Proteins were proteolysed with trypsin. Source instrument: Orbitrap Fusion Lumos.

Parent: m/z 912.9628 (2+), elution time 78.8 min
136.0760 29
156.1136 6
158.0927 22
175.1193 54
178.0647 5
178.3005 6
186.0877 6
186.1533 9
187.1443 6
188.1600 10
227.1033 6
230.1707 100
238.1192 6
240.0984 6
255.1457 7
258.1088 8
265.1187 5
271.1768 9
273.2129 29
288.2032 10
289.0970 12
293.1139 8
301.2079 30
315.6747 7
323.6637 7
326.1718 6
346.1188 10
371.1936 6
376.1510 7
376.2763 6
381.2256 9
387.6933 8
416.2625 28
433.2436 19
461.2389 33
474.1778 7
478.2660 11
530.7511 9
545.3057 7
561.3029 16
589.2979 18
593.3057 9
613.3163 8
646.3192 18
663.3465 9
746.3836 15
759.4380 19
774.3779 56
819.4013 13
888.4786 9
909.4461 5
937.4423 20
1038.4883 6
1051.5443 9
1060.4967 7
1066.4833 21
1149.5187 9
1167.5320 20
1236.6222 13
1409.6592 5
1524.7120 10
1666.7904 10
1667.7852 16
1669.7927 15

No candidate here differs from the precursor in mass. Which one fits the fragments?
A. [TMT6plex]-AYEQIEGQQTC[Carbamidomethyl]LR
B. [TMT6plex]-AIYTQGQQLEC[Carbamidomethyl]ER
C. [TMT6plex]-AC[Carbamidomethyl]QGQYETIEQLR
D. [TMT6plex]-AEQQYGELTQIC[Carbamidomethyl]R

[TMT6plex]-AC[Carbamidomethyl]QGQYETIEQLR, option C. Matches among the b and y ions: 5 for A, 3 for B, 18 for C and 3 for D.

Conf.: 0.99
Identified fragments:
  175.1193 y1
  288.2032 y2
  416.2625 y3
  545.3057 y4
  759.4380 y6
  888.4786 y7
  1051.5443 y8
  1236.6222 y10
  1524.7120 y12
  301.2079 b1
  461.2389 b2
  589.2979 b3
  646.3192 b4
  774.3779 b5
  937.4423 b6
  1066.4833 b7
  1167.5320 b8
  1409.6592 b10
  158.0927 y1-NH3
  271.1768 y2-NH3
  1149.5187 b8-H2O
  273.2129 a1
  433.2436 a2
  561.3029 a3
  746.3836 a5
  909.4461 a6
  1038.4883 a7
  186.0877 internal QG
  240.0984 internal EQ-H2O
  258.1088 internal EQ
  265.1187 internal YE-CO
  289.0970 internal C[Carbamidomethyl]Q
  293.1139 internal YE
  346.1188 internal C[Carbamidomethyl]QG
  371.1936 internal IEQ
  474.1778 internal C[Carbamidomethyl]QGQ
  136.0760 immonium Y
  230.1707 intact tag